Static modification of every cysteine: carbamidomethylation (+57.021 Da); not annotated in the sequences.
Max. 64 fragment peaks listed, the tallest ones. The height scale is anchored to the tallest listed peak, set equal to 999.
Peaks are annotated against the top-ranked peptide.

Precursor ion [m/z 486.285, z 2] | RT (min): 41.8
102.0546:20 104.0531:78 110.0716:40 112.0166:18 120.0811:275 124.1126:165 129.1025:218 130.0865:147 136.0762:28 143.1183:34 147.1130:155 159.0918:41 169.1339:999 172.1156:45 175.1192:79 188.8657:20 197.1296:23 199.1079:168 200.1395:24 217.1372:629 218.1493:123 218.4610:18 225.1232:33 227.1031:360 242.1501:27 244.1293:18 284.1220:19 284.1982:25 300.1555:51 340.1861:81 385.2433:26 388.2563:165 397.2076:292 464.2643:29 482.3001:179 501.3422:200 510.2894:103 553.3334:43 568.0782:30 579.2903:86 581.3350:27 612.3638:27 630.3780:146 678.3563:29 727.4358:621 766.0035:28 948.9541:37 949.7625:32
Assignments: 147.11 y1, 218.15 y2, 388.26 y4, 501.34 y5, 630.38 y6, 727.44 y7, 129.10 y1-H2O, 130.09 y1-NH3, 200.14 y2-H2O, 612.36 y6-H2O, 217.14 a2, 242.15 GIA internal, 284.20 LGI internal, 300.16 ELG internal, 340.19 PEL internal, 397.21 PELG internal, 510.29 PELGI internal, 102.05 immonium E, 104.05 immonium M
Proposed peptide: IMPELGIAK - confident
Modifications: none
Elemental formula: C44H78N10O12S
Matched intensity: 52%
Protein: Adenosine deaminase (TPE_0783, S6A863)
Position in protein: 122-130
Residues the ladder does not order: I1-M2, G6-I7

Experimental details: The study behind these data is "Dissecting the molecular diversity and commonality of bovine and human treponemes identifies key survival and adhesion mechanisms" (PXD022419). Recorded for this sample: organism: Treponema pedis; material: cell pellet. The digesting enzyme was trypsin. These spectra were measured on Q Exactive.